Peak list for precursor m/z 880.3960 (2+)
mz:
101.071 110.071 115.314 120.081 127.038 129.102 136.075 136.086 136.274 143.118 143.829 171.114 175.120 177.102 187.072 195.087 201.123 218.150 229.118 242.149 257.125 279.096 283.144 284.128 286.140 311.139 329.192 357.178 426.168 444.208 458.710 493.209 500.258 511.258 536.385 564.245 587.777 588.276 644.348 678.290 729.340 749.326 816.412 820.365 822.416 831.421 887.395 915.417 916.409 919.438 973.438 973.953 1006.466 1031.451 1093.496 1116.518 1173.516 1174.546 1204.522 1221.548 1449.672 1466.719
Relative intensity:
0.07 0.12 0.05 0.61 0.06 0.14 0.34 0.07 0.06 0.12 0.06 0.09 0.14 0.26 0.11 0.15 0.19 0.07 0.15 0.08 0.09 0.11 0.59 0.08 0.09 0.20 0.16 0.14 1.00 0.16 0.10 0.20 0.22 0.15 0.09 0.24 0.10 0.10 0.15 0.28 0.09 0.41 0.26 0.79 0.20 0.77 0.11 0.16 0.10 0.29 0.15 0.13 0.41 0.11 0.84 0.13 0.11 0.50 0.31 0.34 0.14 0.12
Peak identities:
y2 218.150
y4 493.209
y5 564.245
y6 678.290
y7 749.326
y8 820.365
y9 919.438
y10 1006.466
y11 1093.496
y12 1221.548
y14 1449.672
b2 311.139
b3 426.168
y1-H2O 129.102
y2-NH3 201.123
y12-NH3 1204.522
a2 283.144
internal-VA-CO 143.118
internal-VA 171.114
internal-DA 187.072
internal-DL 229.118
internal-LQ 242.149
internal-AAN 257.125
internal-YD 279.096
internal-DLQ 357.178
internal-DLQS 444.208
Imm-Q 101.071
Imm-F 120.081
Imm-Y 136.075
What it could be:
1. FYDLQSSVAANAC[Carbamidomethyl]DAK, 0.90
Formula: C75H114N20O27S | Error: -6.2 ppm | Share of listed intensity explained: 62% | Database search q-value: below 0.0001 | Source protein: ATP-binding cassette transporter ABC.B1 (ABCB1, A0A125YSH6) | Protein positions: 1127-1142 | Species: Toxoplasma gondii | Precursor neutral mass: 1758.777 Da

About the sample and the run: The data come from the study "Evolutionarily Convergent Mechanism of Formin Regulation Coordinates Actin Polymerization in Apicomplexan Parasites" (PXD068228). The biological material was derived from Toxoplasma gondii ME49. Sample details: strain: ME49; extract: in-gel tryptic digest. Proteins were proteolysed with trypsin. Spectrometer: Orbitrap Eclipse.